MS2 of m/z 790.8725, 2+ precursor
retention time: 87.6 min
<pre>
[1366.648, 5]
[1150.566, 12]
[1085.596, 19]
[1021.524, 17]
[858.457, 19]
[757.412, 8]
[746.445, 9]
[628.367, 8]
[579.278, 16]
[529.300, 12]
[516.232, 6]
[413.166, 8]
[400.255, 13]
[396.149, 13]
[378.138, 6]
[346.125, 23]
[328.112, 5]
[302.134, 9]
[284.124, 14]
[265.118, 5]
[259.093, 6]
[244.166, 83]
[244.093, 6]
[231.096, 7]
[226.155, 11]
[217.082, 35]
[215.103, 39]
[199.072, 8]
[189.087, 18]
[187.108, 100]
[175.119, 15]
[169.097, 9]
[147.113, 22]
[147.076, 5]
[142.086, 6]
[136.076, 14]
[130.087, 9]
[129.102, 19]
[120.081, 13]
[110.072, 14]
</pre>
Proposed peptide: DVSEEYTEVEGVPK
Reliability: high
Modifications: none
Molecular formula: C68H105N15O28
Monoisotopic mass: 1579.7253 Da
Precursor mass error: +3.2 ppm
Matched intensity: 80%
From protein: A-to-I RNA editing regulator adr-1 (adr-1, Q9U3D6)
Location: 190-203
Order taken from the database: D1-V2, G11-V12
Matched peaks: [(129.10, "y1-H2O"), (130.09, "y1-NH3"), (136.08, "imm Y"), (147.11, "y1"), (187.11, "a2"), (189.09, "internal-SE-CO"), (199.07, "internal-SE-H2O"), (215.10, "b2"), (217.08, "internal-SE"), (226.16, "y2-H2O"), (231.10, "internal-TE"), (244.17, "y2"), (259.09, "internal-EE"), (265.12, "internal-YT"), (284.12, "b3-H2O"), (302.13, "b3"), (328.11, "internal-SEE-H2O"), (346.13, "internal-SEE"), (400.26, "y4"), (413.17, "b4-H2O"), (529.30, "y5"), (628.37, "y6"), (757.41, "y7"), (858.46, "y8"), (1021.52, "y9"), (1150.57, "y10"), (1366.65, "y12")]

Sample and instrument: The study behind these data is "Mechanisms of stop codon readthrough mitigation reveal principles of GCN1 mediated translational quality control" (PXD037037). The study's record names Caenorhabditis elegans and Homo sapiens. For digestion, trypsin was used. Note that the data were acquired on Q Exactive HF with HCD fragmentation.